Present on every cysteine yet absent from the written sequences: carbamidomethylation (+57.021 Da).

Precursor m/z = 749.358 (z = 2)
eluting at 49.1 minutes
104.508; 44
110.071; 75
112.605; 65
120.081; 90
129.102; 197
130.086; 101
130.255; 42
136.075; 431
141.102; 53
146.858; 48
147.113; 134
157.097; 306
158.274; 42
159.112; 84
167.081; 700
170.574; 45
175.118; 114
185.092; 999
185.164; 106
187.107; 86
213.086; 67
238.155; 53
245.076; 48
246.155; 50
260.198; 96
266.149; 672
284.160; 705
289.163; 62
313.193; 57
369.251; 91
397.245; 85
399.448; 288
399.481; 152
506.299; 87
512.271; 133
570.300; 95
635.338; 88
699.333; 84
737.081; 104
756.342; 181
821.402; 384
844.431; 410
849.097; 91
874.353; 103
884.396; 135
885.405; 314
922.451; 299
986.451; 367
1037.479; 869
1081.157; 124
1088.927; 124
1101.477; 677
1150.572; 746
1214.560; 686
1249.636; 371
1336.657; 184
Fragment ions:
ion	m/z
y1-18	129.10
y1-17	130.09
imm(Y)	136.08
y1	147.11
a2	157.10
SV-28 internal	159.11
b2-18	167.08
b2	185.09
SV internal	187.11
y2	260.20
b3-18	266.15
b3	284.16
a4	369.25
b4	397.25
y4-64	506.30
b5	512.27
y4	570.30
y5-64	635.34
y5	699.33
y7-64	821.40
y7	885.41
y8-64	922.45
y8	986.45
y9-64	1037.48
y9	1101.48
y10	1214.56
y11-64	1249.64
y12-64	1336.66
ID: PSVLDTGEEM(+15.99)YIK (0.99)
Modifications: oxidation on M10 | Monoisotopic mass: 1496.7069 Da | Intensity explained: 73% | Protein: Putative heat shock protein (A0A3Q0KHG3) | Protein positions: 61-73 | Observed mass: 1496.701 Da | Cleavage: one end was not made by the enzyme | Stretches of unproven order: P1-S2, G7-E8, M10-Y11

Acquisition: The sample analysed here came from Schistosoma mansoni. Sample details: material: esophageal fragment of adult worm; time: adult, 45 days after mouse infection. Digestion protease: trypsin. Instrument of acquisition: Q Exactive HF.